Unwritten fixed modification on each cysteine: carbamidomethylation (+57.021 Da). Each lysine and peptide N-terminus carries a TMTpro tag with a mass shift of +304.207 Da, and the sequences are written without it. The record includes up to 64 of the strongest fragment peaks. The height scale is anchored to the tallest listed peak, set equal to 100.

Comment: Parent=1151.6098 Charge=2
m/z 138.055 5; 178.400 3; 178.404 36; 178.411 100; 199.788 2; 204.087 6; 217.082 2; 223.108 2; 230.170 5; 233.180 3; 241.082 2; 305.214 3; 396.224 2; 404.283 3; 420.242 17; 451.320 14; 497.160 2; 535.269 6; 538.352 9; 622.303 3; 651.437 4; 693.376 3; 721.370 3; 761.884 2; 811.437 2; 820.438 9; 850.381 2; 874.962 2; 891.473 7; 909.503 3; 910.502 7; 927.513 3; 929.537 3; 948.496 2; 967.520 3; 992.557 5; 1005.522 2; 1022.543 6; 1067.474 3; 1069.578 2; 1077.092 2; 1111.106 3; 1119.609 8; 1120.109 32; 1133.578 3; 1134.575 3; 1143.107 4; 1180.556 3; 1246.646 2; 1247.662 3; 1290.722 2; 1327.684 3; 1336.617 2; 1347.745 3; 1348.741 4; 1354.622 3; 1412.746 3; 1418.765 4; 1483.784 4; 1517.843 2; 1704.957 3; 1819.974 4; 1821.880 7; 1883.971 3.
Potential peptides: {"N[+0.9840]DSVVAGGGAIEM[+15.9949]ELSK": 0.99}
Modified residues: deamidation on N1 and oxidation on M13
Molecular formula: C85[13C]14H166N20[15N]4O35S
Theoretical neutral mass: 2301.2019 Da
Precursor error: +1.4 ppm
Matched intensity: 29%
Backbone bonds with an ion: 13 of 16
Order not shown by the fragments: G9-A10, I11-E12, M13-E14
Assignments:
intact tag	305.214
b1	420.242
y1	451.320
b2	535.269
y2	538.352
b3	622.303
y3	651.437
a4	693.376
b4	721.370
b5	820.438
b6	891.473
y5-H2O	909.503
y5	927.513
b7	948.496
y6-CH4SO	992.557
b8	1005.522
precursor-CH4SO(2+)	1119.609
b10	1133.578
b10 iso1	1134.575
y10-CH4SO	1290.722
y11-CH4SO	1347.745
y11-CH4SO iso1	1348.741
y13-CH4SO	1517.843

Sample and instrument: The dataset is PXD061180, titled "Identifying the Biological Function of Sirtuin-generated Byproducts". Organism(s): Homo sapiens. Sample details: strain: HCT116; material: cell lysate; extract: soluble fraction after 48-58 °C heat gradient; multiplexed treatments: water control, O-acetyl-ADP-ribose, ADP-ribose, nicotinamide, NAD, AMP (1 mM each). Protease for the digest: trypsin. These are HCD spectra acquired on Orbitrap Fusion Lumos.